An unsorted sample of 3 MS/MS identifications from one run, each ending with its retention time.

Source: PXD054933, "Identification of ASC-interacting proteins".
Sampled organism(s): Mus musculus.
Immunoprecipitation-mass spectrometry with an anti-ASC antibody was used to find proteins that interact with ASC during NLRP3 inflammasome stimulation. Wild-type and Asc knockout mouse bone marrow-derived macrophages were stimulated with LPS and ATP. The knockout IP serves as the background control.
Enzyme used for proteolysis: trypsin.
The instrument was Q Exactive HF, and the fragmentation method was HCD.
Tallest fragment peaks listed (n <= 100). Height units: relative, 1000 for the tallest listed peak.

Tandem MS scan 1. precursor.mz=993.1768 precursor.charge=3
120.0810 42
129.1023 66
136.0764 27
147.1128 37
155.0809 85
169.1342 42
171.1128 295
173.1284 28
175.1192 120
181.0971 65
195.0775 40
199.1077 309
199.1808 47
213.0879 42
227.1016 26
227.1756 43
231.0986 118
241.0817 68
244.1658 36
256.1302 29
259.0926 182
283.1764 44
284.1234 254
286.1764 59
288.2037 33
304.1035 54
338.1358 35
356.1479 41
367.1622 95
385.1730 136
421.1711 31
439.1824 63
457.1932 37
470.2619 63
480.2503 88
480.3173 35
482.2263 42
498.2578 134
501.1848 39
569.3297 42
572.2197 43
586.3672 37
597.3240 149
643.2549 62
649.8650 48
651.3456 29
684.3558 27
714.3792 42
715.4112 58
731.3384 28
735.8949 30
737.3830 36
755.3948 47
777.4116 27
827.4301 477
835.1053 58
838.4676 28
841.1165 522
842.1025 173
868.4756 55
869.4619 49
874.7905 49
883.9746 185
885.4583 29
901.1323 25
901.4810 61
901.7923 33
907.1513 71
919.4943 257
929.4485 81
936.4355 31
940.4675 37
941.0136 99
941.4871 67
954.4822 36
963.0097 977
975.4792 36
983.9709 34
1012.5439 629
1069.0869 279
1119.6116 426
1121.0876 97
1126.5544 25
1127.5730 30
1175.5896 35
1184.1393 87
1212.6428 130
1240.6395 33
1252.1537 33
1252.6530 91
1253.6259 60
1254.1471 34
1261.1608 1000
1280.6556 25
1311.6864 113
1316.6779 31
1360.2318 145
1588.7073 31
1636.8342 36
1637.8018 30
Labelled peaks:
175.1192 y1 +R
288.2037 y2 +L
586.3672 y5 +VAQ
715.4112 y6 +E
649.8650 y11^2
714.3792 y12^2 +E
827.4301 y14^2 +PE
883.9746 y15^2 +I
919.4943 y16^2 +A
963.0097 y17^2 +S
1012.5439 y18^2 +V
1069.0869 y19^2 +L
1119.6116 y20^2 +T
1184.1393 y21^2 +E
1212.6428 y22^2 +G
1261.1608 y23^2 +P
1311.6864 y24^2 +T
907.1513 y25^3 +P
259.0926 b2 +EE
356.1479 b3 +P
457.1932 b4 +T
1636.8342 y14-17
1252.1537 y23-18^2
1252.6530 y23-17^2
241.0817 b2-18
338.1358 b3-18
439.1824 b4-18
936.4355 b9-18
231.0986 a2
155.0809 internal PG
171.1128 internal VA
181.0971 internal PT-18
199.1077 internal PT
227.1016 internal EP
256.1302 internal TPG
284.1234 internal PGE
385.1730 internal TPGE
482.2263 internal PTPGE
498.2578 internal PGETL
597.3240 internal PGETLV
ID: EEPTPGETLVSAIPEEQALRDEVAQLR
How sure: 0.99
RT: 25.8 min

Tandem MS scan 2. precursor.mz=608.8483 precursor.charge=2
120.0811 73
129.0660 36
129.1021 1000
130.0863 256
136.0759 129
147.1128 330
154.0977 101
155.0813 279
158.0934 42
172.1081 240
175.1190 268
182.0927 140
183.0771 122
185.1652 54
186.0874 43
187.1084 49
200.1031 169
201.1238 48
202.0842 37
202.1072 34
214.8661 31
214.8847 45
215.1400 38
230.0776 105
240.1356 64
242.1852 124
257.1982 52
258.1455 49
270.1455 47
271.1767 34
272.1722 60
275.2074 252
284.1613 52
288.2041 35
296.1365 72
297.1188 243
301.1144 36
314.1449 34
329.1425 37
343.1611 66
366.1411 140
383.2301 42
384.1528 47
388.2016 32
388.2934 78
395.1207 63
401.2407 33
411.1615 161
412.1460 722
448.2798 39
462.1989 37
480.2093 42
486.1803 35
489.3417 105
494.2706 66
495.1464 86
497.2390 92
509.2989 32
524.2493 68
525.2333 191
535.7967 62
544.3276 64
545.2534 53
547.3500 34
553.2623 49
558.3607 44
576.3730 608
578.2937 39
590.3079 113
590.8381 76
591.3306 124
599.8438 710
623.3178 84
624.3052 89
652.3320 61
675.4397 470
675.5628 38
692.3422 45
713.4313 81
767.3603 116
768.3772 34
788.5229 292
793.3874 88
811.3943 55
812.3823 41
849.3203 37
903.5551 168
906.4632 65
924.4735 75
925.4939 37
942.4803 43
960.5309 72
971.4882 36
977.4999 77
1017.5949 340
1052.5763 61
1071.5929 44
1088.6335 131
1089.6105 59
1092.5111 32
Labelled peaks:
147.1128 y1 +K
275.2074 y2 +K
388.2934 y3 +L
489.3417 y4 +T
576.3730 y5 +S
675.4397 y6 +V
788.5229 y7 +L
903.5551 y8 +D
1017.5949 y9 +N
509.2989 y9^2
1088.6335 y10 +A
200.1031 b2 +QA
314.1449 b3 +N
942.4803 b9
535.7967 b10^2 +K
129.1021 y1-18
130.0863 y1-17
257.1982 y2-18
558.3607 y5-18
1071.5929 y10-17
182.0927 b2-18
183.0771 b2-17
296.1365 b3-18
297.1188 b3-17
411.1615 b4-18
412.1460 b4-17
524.2493 b5-18
525.2333 b5-17
623.3178 b6-18
624.3052 b6-17
811.3943 b8-18
812.3823 b8-17
924.4735 b9-18
1052.5763 b10-18
172.1081 a2
599.8438 prec-18^2
158.0934 internal AN-28
186.0874 internal AN
187.1084 internal VS
202.0842 internal ND-28
215.1400 internal TL
230.0776 internal ND
242.1852 internal LK
301.1144 internal AND
343.1611 internal NDL
401.2407 internal LVST
ID: QANDLVSTLKK
How sure: 0.99
RT: 13.2 min

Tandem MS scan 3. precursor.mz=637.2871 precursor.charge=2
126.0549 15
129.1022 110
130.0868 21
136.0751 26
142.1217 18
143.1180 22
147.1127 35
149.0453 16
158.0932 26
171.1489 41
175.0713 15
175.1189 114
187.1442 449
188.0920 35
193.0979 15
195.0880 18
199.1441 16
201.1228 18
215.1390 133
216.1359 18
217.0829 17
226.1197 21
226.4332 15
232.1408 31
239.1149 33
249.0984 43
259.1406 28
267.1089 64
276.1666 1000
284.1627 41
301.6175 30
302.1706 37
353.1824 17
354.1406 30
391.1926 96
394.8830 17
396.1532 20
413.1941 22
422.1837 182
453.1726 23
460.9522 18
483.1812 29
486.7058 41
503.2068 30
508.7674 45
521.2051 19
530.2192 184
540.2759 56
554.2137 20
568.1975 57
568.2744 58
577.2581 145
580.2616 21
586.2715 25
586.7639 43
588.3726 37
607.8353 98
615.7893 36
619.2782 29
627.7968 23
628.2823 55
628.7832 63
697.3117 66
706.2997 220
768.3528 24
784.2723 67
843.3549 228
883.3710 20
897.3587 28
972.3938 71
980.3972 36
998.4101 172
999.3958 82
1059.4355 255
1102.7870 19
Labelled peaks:
175.1189 y1 +R
276.1666 y2 +T
391.1926 y3 +D
577.2581 y5 +AD
706.2997 y6 +E
843.3549 y7 +H
422.1837 y7^2
972.3938 y8 +E
486.7058 y8^2
1059.4355 y9 +S
530.2192 y9^2
586.7639 y10^2 +L
215.1390 b2 +TL
302.1706 b3 +S
568.2744 b5 +EH
697.3117 b6 +E
768.3528 b7 +A
883.3710 b8 +D
998.4101 b9 +D
158.0932 y1-17
259.1406 y2-17
284.1627 b3-18
980.3972 b9-18
187.1442 a2
540.2759 a5
628.2823 prec-18^2
628.7832 prec-17^2
201.1228 internal LS
217.0829 internal SE
239.1149 internal EH-28
249.0984 internal EH-18
267.1089 internal EH
354.1406 internal SEH
396.1532 internal EHE
453.1726 internal HEAD
483.1812 internal SEHE
ID: TLSEHEADDTR
How sure: 0.99
RT: 7.9 min